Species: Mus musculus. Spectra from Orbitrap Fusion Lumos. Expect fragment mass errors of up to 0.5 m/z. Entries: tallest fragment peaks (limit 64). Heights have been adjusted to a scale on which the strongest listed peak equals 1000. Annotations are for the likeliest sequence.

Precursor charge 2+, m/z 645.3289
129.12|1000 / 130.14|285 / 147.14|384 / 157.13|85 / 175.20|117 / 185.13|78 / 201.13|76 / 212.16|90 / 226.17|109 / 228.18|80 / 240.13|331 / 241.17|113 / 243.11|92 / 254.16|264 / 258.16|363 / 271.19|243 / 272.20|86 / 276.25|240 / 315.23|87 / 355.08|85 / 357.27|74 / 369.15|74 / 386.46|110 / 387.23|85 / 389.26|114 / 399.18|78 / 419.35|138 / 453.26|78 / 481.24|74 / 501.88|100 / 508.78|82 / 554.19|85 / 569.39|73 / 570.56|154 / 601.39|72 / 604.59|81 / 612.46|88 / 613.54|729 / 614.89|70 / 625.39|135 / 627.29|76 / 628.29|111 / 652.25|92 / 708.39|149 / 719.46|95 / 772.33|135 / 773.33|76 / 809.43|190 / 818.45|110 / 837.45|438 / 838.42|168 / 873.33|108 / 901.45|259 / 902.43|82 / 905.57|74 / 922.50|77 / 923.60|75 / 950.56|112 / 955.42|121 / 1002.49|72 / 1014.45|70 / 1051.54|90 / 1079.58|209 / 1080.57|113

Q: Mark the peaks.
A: 129.12: y1-H2O, 147.14: y1, 243.11: a2, 254.16: b2-NH3, 258.16: y2-H2O, 271.19: b2, 276.25: y2, 389.26: y3, 481.24: b4, 625.39: b6, 772.33: b7, 773.33: b7 M+1, 809.43: y7, 901.45: b8, 902.43: b8 M+1, 905.57: y8-NH3, 922.50: y8, 1002.49: y9-NH3, 1014.45: b9

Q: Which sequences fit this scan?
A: NRPLSGM[Oxidation]ELEK (0.99)